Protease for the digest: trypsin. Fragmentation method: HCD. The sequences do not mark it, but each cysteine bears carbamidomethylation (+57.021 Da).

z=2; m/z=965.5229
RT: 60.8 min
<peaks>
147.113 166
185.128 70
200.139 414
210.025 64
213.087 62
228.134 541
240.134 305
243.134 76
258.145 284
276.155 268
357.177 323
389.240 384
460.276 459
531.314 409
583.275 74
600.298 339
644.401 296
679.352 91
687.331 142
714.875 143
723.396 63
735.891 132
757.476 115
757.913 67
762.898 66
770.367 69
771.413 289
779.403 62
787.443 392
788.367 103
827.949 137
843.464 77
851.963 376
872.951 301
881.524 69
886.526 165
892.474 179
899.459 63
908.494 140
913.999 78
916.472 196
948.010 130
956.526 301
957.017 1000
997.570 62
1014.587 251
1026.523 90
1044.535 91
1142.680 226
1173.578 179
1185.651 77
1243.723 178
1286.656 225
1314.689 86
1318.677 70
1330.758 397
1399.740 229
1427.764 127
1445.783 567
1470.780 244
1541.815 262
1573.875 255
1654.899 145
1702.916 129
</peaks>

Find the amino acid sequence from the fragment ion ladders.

Precursor m/z = 965.5229, charge = 2+, neutral mass = 1929.031 Da.

y ions: C-terminus first, starting mass water plus a proton (19.018):
y1 147.113: +128.095 = K
y2 276.155: +129.042 = E
y3 389.240: +113.085 = L/I
y4 460.276: +71.036 = A
y5 531.314: +71.038 = A
y6 644.401: +113.087 = L/I
y7 757.476: +113.075 = L/I
y8 886.526: +129.050 = E
y9 1014.587: +128.061 = Q
y10 1142.680: +128.093 = K
y11 1243.723: +101.043 = T
y12 1330.758: +87.035 = S
y13 1445.783: +115.025 = a gap consistent with D
y14 1573.875: +128.092 = K
y15 1702.916: +129.041 = E
Beyond the last y ion, up to the whole peptide (MH+): 227.12 = a gap that may be A + R, or L/I + N, or Q + V (this step gives no order)

In the b series, reading runs from the N-terminus and begins at a proton (1.007):
b2 228.134: +227.127 = a gap that may be A + R, or L/I + N, or Q + V (this step gives no order)
b3 357.177: +129.043 = E
b5 600.298: +243.121 = a gap that may be D + K, or R + S (this step gives no order)
b6 687.331: +87.033 = S
b8 916.472: +229.141 = a gap that may be K + T (this step gives no order)
b9 1044.535: +128.063 = Q
b10 1173.578: +129.043 = E
b11 1286.656: +113.078 = L/I
b12 1399.740: +113.084 = L/I
b13 1470.780: +71.040 = A
b14 1541.815: +71.035 = A
b15 1654.899: +113.084 = L/I
Last b -> MH+ - H2O (whole peptide): 257.13 = a gap that may be A + W, or E + K, or R + T (this step gives no order)

These steps get as far as [227.127]EK[115.025]STKQELLAALEK, leaving the gaps open. L is written for L/I.

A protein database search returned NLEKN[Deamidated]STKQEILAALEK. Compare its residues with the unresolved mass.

The gap of 227.127 is NL, calculated 227.127.
The gap of 115.025 is N[Deamidated], calculated 115.027.
Whole peptide: calculated 1929.042 Da, measured 1929.031.

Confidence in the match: 99%
Peaks accounted for: 147.11 [y1], 276.16 [y2], 389.24 [y3], 460.28 [y4], 531.31 [y5], 644.40 [y6], 757.48 [y7], 886.53 [y8], 1014.59 [y9], 1142.68 [y10], 1243.72 [y11], 1330.76 [y12], 1445.78 [y13], 723.40 [y13^2], 1573.88 [y14], 787.44 [y14^2], 1702.92 [y15], 851.96 [y15^2], 228.13 [b2], 357.18 [b3], 600.30 [b5], 687.33 [b6], 916.47 [b8], 1044.54 [b9], 1173.58 [b10], 1286.66 [b11], 1399.74 [b12], 1470.78 [b13], 735.89 [b13^2], 1541.82 [b14], 771.41 [b14^2], 1654.90 [b15], 827.95 [b15^2], 892.47 [b16^2], 258.15 [y2-H2O], 1427.76 [y13-H2O], 583.28 [b5-NH3], 770.37 [b7-H2O], 1026.52 [b9-H2O], 762.90 [b14-NH3^2], 200.14 [a2], 956.53 [prec-H2O^2], 957.02 [prec-NH3^2], 185.13 [internal LA], 243.13 [internal LE]